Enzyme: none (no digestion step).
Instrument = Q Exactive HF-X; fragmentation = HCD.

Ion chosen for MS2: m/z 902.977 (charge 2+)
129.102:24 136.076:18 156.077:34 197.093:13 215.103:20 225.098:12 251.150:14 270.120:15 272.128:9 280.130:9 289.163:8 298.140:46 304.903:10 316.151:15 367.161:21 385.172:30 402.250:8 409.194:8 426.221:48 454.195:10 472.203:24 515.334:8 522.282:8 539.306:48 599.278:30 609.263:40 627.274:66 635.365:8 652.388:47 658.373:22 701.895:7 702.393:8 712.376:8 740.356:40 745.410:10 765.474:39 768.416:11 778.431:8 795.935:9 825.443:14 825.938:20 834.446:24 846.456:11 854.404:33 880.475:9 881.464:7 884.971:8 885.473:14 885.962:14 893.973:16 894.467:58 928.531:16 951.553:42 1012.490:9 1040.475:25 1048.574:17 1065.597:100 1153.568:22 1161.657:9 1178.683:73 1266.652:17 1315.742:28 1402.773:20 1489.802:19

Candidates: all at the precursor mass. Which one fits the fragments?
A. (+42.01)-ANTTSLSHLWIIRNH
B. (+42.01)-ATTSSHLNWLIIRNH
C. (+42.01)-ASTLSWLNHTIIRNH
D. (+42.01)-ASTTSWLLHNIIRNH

(B)

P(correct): 99%
Interpreted peaks:
156.077: y1
197.093: b2-H2O
215.103: b2
225.098: int(SH)
251.150: int(HL)
270.120: y2
298.140: b3-H2O
316.151: b3
385.172: b4-H2O
409.194: y3-NH3
426.221: y3
472.203: b5-H2O
522.282: y4-NH3
539.306: y4
599.278: a6
609.263: b6-H2O
627.274: b6
635.365: y5-NH3
652.388: y5
658.373: y10(2+)
701.895: y11(2+)
702.393: y11(2+)+i
740.356: b7
745.410: y12(2+)
765.474: y6
768.416: b13(2+)
795.935: y13(2+)
825.443: b14(2+)
825.938: b14(2+)+i
846.456: y14(2+)
854.404: b8
893.973: p-H2O(2+)
894.467: p-NH3(2+)
951.553: y7
1012.490: a9
1040.475: b9
1048.574: y8-NH3
1065.597: y8
1153.568: b10
1161.657: y9-NH3
1178.683: y9
1266.652: b11
1315.742: y10
1402.773: y11
1489.802: y12